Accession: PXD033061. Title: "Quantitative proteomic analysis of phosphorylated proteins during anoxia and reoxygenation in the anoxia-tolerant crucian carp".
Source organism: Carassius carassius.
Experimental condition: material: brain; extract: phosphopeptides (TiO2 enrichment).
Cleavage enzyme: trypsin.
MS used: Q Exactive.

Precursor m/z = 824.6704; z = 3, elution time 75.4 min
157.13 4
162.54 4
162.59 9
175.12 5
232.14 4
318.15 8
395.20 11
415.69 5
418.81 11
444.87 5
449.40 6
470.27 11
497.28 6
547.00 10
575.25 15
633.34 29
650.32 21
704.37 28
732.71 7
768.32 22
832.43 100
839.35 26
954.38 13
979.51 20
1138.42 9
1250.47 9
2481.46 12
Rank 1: RVVDYAQFQES(+79.97)DDADEEYGR
Reliability: 0.99
Chemical formula: C101H147N28O43P; Error: -0.8 ppm; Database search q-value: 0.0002; Protein match: Nuclear ubiquitous casein and cyclin-dependent kinase substrate 1-like isoform X1 (LOC113094659, A0A6P6P4X5); Residues: 9-28; Precursor neutral mass: 2470.989 Da
Labelled peaks: y1 +R at 175.12, y2 +G at 232.14, y3 +Y at 395.20, y6 +DEE at 768.32, y7 +A at 839.35, y8 +D at 954.38, b4 at 470.27, b5 +Y at 633.34, b6 +A at 704.37, b7 +Q at 832.43, y10-H3PO4 at 1138.42